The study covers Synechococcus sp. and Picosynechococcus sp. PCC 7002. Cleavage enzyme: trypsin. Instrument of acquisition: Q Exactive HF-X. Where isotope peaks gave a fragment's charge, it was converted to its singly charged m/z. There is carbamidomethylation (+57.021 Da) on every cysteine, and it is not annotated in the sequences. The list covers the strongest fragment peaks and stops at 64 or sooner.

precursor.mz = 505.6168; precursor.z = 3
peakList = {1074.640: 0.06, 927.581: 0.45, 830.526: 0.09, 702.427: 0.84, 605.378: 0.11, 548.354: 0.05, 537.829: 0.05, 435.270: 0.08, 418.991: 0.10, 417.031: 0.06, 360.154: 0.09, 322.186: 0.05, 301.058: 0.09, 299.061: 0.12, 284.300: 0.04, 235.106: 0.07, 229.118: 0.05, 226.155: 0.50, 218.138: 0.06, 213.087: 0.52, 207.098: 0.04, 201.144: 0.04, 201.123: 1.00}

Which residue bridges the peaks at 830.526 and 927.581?
A difference of 97.055 is observed; it matches proline (P), residue mass 97.053.

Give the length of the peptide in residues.
The peptide is 13 residues long.

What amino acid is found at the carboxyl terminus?
Arginine (R).

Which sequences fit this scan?
DIPDFPKPGILFR
P(correct): 0.99

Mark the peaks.
322.186 y2 +FR
435.270 y3 +L
218.138 y3 2+
548.354 y4 +I
605.378 y5 +G
702.427 y6 +P
830.526 y7 +K
927.581 y8 +P
1074.640 y9 +F
537.829 y9 2+
229.118 b2 +DI
201.123 a2
213.087 int PD
226.155 int PK
360.154 int PDF

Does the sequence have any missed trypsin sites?
It has none.

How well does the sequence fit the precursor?
The calculated m/z is 505.6170, so the error is -0.5 ppm.

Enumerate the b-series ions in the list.
b2.